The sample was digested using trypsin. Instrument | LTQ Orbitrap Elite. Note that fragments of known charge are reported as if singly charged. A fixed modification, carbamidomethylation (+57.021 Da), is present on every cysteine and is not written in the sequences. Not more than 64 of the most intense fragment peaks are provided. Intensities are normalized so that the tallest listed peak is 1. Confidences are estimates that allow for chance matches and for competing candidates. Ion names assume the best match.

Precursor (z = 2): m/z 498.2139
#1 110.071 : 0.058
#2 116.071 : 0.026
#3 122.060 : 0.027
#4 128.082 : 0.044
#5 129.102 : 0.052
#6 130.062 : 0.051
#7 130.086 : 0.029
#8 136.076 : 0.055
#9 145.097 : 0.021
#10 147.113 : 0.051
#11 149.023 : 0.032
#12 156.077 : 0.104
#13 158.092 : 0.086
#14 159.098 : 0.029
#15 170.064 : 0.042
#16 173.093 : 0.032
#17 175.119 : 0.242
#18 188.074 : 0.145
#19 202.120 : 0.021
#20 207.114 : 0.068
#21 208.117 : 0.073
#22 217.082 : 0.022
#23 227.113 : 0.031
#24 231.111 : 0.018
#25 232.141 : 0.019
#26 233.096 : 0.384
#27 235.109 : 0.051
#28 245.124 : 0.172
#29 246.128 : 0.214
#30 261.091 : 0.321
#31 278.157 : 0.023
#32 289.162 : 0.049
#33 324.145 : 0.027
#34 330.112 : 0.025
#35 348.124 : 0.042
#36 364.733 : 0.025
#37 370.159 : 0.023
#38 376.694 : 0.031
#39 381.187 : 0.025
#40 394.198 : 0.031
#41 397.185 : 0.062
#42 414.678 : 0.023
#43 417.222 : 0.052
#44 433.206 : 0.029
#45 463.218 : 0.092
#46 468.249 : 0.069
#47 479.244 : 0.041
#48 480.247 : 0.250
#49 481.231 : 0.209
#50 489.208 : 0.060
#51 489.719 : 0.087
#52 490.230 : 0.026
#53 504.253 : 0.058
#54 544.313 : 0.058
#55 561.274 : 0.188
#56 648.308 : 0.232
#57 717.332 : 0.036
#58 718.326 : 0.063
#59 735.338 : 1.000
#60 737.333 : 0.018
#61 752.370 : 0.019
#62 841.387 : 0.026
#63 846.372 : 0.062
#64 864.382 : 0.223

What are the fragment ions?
{"158.09": "y1-NH3", "175.12": "y1", "217.08": "int ES", "232.14": "y2", "233.10": "a2", "261.09": "b2", "289.16": "y3", "330.11": "b3-H2O", "348.12": "b3", "417.22": "y4", "489.21": "precursor-H2O++", "504.25": "y5", "561.27": "y6", "648.31": "y7", "717.33": "y8-H2O", "735.34": "y8", "846.37": "y9-H2O", "864.38": "y9"}

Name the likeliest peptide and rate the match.
1. MESSGSQGGR: almost certain, 99%

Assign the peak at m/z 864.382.
The m/z 864.382 peak is y9, meaning the last 9 residues (ESSGSQGGR), charge 1+.